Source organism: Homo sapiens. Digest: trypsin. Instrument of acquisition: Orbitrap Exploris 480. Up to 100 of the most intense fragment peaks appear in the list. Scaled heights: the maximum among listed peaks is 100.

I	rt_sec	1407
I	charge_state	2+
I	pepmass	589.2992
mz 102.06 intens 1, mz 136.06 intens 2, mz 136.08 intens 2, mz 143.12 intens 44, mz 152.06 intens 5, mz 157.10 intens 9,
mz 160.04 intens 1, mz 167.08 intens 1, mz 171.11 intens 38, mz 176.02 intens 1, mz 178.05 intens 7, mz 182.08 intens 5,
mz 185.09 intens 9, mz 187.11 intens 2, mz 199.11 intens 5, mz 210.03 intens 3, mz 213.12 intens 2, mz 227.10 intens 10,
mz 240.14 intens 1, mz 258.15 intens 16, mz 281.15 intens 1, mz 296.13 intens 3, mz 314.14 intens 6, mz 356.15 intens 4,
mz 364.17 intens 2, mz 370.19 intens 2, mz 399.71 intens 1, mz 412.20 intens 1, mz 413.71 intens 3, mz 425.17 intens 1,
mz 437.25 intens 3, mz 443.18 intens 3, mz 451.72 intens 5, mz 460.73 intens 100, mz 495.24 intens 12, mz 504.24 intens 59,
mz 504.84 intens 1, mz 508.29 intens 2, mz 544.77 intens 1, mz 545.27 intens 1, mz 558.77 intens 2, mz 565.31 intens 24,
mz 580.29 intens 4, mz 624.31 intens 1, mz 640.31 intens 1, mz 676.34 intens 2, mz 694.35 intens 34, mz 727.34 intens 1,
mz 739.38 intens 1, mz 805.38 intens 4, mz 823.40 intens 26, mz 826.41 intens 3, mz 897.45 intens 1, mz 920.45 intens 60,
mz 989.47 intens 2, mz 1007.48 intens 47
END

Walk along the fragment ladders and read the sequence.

Given a precursor m/z of 589.2992 and a charge of 2+, the neutral mass equals 1176.584 Da.

From a start of water plus a proton (19.018), the y ions read from the C-terminal end:
y1 182.08: +163.06 = Y
y2 281.15: +99.07 = V
y3 437.25: +156.10 = R
y4 508.29: +71.04 = A
y5 565.31: +57.02 = G
y6 694.35: +129.04 = E
y7 823.40: +129.05 = E
y8 920.45: +97.05 = P
y9 1007.48: +87.03 = S
From: last y ion; to: whole peptide (MH+); difference: 170.11 = a gap that may be A + V, or G + L/I (this step gives no order)

The b ladder begins at 1.007 (a proton) and is read from the N-terminus:
b2 171.11: +170.10 = a gap that may be A + V, or G + L/I (this step gives no order)
b3 258.15: +87.04 = S
b? 897.45: +639.30 = a gap, left open
Remaining mass between the last b ion and MH+ - H2O: 262.13 = a gap that may be V + Y (this step gives no order)

Partial sequence: [170.10]SPEEGARVY.

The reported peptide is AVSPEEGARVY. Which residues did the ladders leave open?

AV accounts for the 170.10 gap (calc. 170.106).
Whole peptide: calculated 1176.578 Da, measured 1176.584.

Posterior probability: 99%
What each peak is: 460.73 is y8^2, 920.45 is y8, 504.24 is y9^2, 1007.48 is y9, 143.12 is a2, 171.11 is b2, 694.35 is y6, 823.40 is y7, 565.31 is y5, 258.15 is b3, 495.24 is y9-H2O^2, 227.10 is internal-PE, 185.09 is internal-SP, 157.10 is internal-SP-CO, 314.14 is internal-SPE, 199.11 is internal-PE-CO, 451.72 is y8-H2O^2, 182.08 is y1, 805.38 is y7-H2O, 356.15 is internal-PEE, 580.29 is precursor-H2O^2, 437.25 is y3, 296.13 is internal-SPE-H2O, 443.18 is internal-SPEE, 187.11 is internal-VS, 508.29 is y4, 136.08 is Imm-Y, 989.47 is y9-H2O, 676.34 is y6-H2O, 102.06 is Imm-E, 240.14 is b3-H2O, 281.15 is y2, 897.45 is b9, 412.20 is y7^2, 640.31 is internal-PEEGAR, 545.27 is y10-NH3^2, 544.77 is y10-H2O^2, 167.08 is internal-SP-H2O